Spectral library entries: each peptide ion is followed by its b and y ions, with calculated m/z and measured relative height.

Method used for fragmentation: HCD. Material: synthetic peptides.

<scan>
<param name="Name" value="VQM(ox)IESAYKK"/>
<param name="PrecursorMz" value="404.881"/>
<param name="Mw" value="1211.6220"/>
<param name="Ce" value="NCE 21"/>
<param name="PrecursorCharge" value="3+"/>
<mzs>147.113 219.639 228.134 255.158 275.208 298.674 363.195 375.170 419.737 438.271 488.254 493.255 509.308 557.284 596.340 617.296 704.328 725.383 838.467</mzs>
<intensities>4 1 25 2 3 20 3 14 10 13 20 100 10 68 35 5 2 10 2</intensities>
<label>"y1" "y3(2+)" "b2" "y4(2+)" "y2" "y5(2+)" "y6(2+)" "b3" "y7(2+)" "y3" "b4" "y8(2+)" "y4" "y9(2+)" "y5" "b5" "b6" "y6" "y7"</label>
</scan>

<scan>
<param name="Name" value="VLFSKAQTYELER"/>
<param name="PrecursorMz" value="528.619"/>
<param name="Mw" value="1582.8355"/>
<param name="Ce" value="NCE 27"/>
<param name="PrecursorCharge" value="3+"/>
<mzs>175.119 213.160 417.246 546.288 569.299 612.815 686.349 709.352 742.891 938.458 1009.495</mzs>
<intensities>2 17 3 6 10 17 100 4 22 6 10</intensities>
<label>"y1" "b2" "y3" "y4" "y9(2+)" "y10(2+)" "y11(2+)" "y5" "y12(2+)" "y7" "y8"</label>
</scan>

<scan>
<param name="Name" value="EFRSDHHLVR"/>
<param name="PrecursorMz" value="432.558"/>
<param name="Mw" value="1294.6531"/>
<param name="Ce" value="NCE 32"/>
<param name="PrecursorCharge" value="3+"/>
<mzs>175.119 262.669 274.187 331.198 386.672 387.271 433.219 455.202 510.278 511.744 520.251 524.330 583.812 635.278 661.389 772.337</mzs>
<intensities>39 100 24 40 2 89 11 6 1 2 2 53 2 73 1 36</intensities>
<label>"y1" "y4(2+)" "y2" "y5(2+)" "b6(2+)" "y3" "b3" "b7(2+)" "y8(2+)" "b8(2+)" "b4" "y4" "y9(2+)" "b5" "y5" "b6"</label>
</scan>

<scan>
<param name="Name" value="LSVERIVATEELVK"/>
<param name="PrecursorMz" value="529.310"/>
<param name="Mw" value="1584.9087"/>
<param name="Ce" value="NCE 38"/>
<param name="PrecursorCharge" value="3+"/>
<mzs>147.113 201.123 246.181 293.171 349.713 359.265 488.308 579.348 585.336 617.350 643.869 693.404 698.420 718.398 736.920 789.435 797.488 868.525 888.504 1001.588 1098.615 1227.658</mzs>
<intensities>71 33 51 8 1 19 13 7 26 9 18 52 13 12 100 21 5 3 7 3 1 28</intensities>
<label>"y1" "b2" "y2" "b5(2+)" "b6(2+)" "y3" "y4" "y10(2+)" "b5" "y5" "y11(2+)" "y12(2+)" "b6" "y6" "y13(2+)" "y7" "b7" "b8" "y8" "y9" "b10" "b11"</label>
</scan>

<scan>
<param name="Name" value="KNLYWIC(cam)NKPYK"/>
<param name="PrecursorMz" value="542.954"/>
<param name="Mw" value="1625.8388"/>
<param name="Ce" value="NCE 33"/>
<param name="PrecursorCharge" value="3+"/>
<mzs>147.113 243.145 268.166 310.176 325.187 353.190 356.229 405.202 407.229 461.744 519.293 535.324 546.768 554.784 636.316 649.367 659.342 692.858 705.372 740.874 749.879 809.397 818.456 922.482 978.487 1092.530 1108.561 1271.624</mzs>
<intensities>33 27 1 19 3 7 18 20 89 13 43 20 4 15 18 32 3 11 65 1 16 100 14 34 2 2 14 5</intensities>
<label>"y1" "b2" "y4(2+)" "y2" "y5(2+)" "b5(2+)" "b3" "y6(2+)" "y3" "y7(2+)" "b4" "y4" "b8(2+)" "y8(2+)" "y9(2+)" "y5" "b10(2+)" "y10(2+)" "b5" "b11(2+)" "y11(2+)" "y6" "b6" "y7" "b7" "b8" "y8" "y9"</label>
</scan>

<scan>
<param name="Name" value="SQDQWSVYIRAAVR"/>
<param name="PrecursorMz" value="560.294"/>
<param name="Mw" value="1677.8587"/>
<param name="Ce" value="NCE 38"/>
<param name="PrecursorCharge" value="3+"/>
<mzs>175.119 216.098 274.187 286.685 331.125 343.227 345.224 416.262 424.759 459.183 474.293 517.809 610.849 674.878 685.447 732.391 848.510 1034.611</mzs>
<intensities>39 39 1 1 13 3 3 11 17 1 17 83 81 75 1 100 3 3</intensities>
<label>"y1" "b2" "y2" "y5(2+)" "b3" "y6(2+)" "y3" "y4" "y7(2+)" "b4" "y8(2+)" "y9(2+)" "y10(2+)" "y11(2+)" "y6" "y12(2+)" "y7" "y9"</label>
</scan>

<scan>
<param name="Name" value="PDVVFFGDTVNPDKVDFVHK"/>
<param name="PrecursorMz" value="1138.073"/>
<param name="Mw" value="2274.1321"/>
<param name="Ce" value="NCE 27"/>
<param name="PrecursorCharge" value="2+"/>
<mzs>284.172 312.155 383.240 411.224 530.309 558.292 705.361 877.409 932.965 1032.033 1065.021 1084.579 1198.621 1398.738 1570.786</mzs>
<intensities>100 100 33 67 100 67 33 67 67 67 67 67 67 33 67</intensities>
<label>"y2" "b3" "y3" "b4" "y4" "b5" "b6" "b8" "y16(2+)" "y18(2+)" "b19(2+)" "y9" "y10" "y12" "y14"</label>
</scan>

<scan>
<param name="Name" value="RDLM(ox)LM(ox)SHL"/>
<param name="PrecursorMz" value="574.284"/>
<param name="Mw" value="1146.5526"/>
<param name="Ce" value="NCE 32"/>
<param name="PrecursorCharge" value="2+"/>
<mzs>132.102 266.631 269.161 272.135 323.173 356.193 385.219 396.691 440.207 503.228 508.736 532.255 616.312 645.339 792.374 879.406 1016.465</mzs>
<intensities>6 7 100 20 7 43 10 16 5 9 50 33 5 44 59 67 6</intensities>
<label>"y1" "b4(2+)" "y2" "b2" "b5(2+)" "y3" "b3" "b6(2+)" "b7(2+)" "y4" "b8(2+)" "b4" "y5" "b5" "b6" "b7" "b8"</label>
</scan>

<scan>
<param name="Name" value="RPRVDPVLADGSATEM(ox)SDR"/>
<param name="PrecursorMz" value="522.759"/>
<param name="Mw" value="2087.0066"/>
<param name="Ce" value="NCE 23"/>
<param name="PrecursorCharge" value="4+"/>
<mzs>175.119 262.610 312.682 327.132 377.178 377.655 413.174 421.898 456.690 467.285 479.260 502.804 522.274 524.213 560.317 588.828 632.344 653.256 667.862 718.386 732.835 754.304 782.908 825.341</mzs>
<intensities>1 1 17 3 6 13 3 3 1 4 4 4 100 16 7 10 21 13 29 7 2 16 3 3</intensities>
<label>"y1" "y4(2+)" "b5(2+)" "y5(2+)" "y3" "y6(2+)" "y7(2+)" "b12(3+)" "y8(2+)" "b8(2+)" "b14(3+)" "b9(2+)" "b15(3+)" "y4" "b10(2+)" "b11(2+)" "b12(2+)" "y5" "b13(2+)" "b14(2+)" "y14(2+)" "y6" "b15(2+)" "y7"</label>
</scan>